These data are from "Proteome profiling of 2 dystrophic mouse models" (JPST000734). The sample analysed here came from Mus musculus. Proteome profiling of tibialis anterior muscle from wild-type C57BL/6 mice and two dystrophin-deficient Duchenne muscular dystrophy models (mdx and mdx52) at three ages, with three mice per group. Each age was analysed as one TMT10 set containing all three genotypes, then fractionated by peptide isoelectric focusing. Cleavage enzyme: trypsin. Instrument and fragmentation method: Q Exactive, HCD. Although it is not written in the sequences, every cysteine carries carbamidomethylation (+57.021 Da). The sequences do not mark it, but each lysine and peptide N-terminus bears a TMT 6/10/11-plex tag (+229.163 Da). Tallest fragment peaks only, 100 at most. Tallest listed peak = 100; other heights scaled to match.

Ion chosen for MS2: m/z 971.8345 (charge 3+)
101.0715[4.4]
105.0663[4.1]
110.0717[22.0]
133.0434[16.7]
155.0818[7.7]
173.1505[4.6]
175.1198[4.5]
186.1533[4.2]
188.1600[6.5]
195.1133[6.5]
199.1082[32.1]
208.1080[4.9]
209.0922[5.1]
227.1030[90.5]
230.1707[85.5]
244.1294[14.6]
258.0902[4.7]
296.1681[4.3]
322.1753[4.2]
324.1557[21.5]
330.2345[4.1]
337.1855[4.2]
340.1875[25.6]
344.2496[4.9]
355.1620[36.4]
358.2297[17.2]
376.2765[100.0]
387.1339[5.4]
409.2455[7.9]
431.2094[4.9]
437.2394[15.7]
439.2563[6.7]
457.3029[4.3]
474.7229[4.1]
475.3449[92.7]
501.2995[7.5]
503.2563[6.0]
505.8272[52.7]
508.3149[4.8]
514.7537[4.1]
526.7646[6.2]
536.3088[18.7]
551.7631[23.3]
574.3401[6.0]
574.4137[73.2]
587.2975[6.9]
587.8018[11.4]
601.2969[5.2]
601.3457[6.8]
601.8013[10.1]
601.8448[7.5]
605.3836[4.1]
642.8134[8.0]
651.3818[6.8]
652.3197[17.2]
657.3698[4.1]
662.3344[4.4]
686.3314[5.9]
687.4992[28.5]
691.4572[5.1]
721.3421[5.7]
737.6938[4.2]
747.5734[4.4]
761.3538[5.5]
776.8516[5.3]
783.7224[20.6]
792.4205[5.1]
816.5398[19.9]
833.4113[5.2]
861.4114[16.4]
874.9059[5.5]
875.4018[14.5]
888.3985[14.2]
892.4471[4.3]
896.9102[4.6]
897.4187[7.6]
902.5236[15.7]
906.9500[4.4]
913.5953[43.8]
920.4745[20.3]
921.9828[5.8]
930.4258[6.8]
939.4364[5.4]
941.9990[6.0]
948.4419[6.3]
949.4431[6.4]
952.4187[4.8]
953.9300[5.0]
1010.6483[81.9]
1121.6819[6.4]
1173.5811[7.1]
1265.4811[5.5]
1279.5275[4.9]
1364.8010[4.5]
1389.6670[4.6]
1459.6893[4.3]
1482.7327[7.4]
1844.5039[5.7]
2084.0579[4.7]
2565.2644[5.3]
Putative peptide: RDCAESPGVTSCPEQPPEIVVK
Confidence: firm
Modified residues: only the fixed ones | Molecular formula: C118[13C]8H207N31[15N]2O41S2 | Calculated monoisotopic mass: 2912.4778 Da | Explained intensity: 71% | Bonds covered: 15 of 21 | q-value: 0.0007 | Organism: Mus musculus | Measured neutral mass: 2912.482 Da
Fragment assignments: 376.2765: y1; 475.3449: y2; 574.4137: y3; 687.4992: y4; 344.2496: y4++; 816.5398: y5; 913.5953: y6; 457.3029: y6++; 1010.6483: y7; 505.8272: y7++; 1364.8010: y10; 501.2995: b2; 861.4114: b5; 431.2094: b5++; 948.4419: b6; 474.7229: b6++; 551.7631: b8++; 601.2969: b9++; 1389.6670: b11; 888.3985: b14++; 1121.6819: y8-NH3; 930.4258: b6-H2O; 642.8134: b10-H2O++; 686.3314: b11-H2O++; 833.4113: a5; 155.0818: internal PG; 195.1133: internal PP; 199.1082: internal PE-CO; 209.0922: internal PE-H2O; 227.1030: internal PE; 258.0902: internal CP; 322.1753: internal PEI-H2O; 324.1557: internal PPE; 340.1875: internal PEI; 355.1620: internal PEQ; 387.1339: internal CPE; 437.2394: internal PPEI; 439.2563: internal PEIV; 536.3088: internal PPEIV; 101.0715: immonium Q; 133.0434: immonium C(cam); 230.1707: intact tag; 949.4431: b6 13C